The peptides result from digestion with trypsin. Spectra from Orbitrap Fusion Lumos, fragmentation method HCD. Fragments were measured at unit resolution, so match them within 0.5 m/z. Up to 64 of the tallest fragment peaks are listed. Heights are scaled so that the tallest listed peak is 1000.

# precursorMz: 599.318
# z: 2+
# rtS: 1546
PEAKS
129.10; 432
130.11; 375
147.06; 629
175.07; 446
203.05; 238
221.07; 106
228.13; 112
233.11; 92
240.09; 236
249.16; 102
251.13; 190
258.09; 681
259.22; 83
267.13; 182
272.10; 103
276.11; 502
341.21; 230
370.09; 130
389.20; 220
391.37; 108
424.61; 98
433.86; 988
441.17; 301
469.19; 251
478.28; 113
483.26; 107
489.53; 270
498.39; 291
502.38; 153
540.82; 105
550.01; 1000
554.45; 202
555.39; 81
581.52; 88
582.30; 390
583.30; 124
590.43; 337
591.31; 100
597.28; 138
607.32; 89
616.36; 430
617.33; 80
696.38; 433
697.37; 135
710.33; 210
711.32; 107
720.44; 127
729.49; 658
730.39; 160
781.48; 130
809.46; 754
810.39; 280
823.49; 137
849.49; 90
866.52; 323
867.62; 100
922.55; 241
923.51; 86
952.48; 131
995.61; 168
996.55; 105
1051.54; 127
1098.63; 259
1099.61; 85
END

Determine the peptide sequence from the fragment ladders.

A precursor at m/z 599.318 with charge 2+ means a neutral mass of 1196.621 Da.

y ladder from the C-terminus, baseline water + proton = 19.018:
y1 147.06: +128.04 = K/Q
y2 276.11: +129.05 = E
y3 389.20: +113.09 = L/I
y4 502.38: +113.18 = L/I
y5 616.36: +113.98 = N
y6 729.49: +113.13 = L/I
y7 866.52: +137.03 = H
y8 995.61: +129.09 = E
y9 1098.63: +103.02 = C
Between the last y ion and the whole peptide (MH+): 99.00 = V

In the b series, reading runs from the N-terminus and begins at a proton (1.007):
b2 203.05: +202.04 = a mass that would fit A + M, or C + V, or D + S, or T + T
b4 469.19: +266.14 = a mass that would fit C + Y, or E + H
b5 582.30: +113.11 = L/I
b6 696.38: +114.08 = N
b7 809.46: +113.08 = L/I
b8 922.55: +113.09 = L/I
b9 1051.54: +128.99 = E
End of the b ladder to MH+ - H2O: 128.08 = K/Q

Answer: the peptide is VCEHLNLLEK, with calculated mass 1196.622 Da. The masses do not tell L from I or K from Q, so that choice is not read from the ladders.

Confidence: 99%
Ion assignments: 147.06 y1, 276.11 y2, 389.20 y3, 502.38 y4, 616.36 y5, 729.49 y6, 866.52 y7, 433.86 y7^2, 995.61 y8, 498.39 y8^2, 1098.63 y9, 550.01 y9^2, 203.05 b2, 469.19 b4, 582.30 b5, 696.38 b6, 809.46 b7, 922.55 b8, 1051.54 b9, 129.10 y1-H2O, 849.49 y7-NH3, 175.07 a2, 441.17 a4, 590.43 precursor-H2O^2, 583.30 b5 isotope, 617.33 y5 isotope, 697.37 b6 isotope, 730.39 y6 isotope, 810.39 b7 isotope, 867.62 y7 isotope, 923.51 b8 isotope, 996.55 y8 isotope, 1099.61 y9 isotope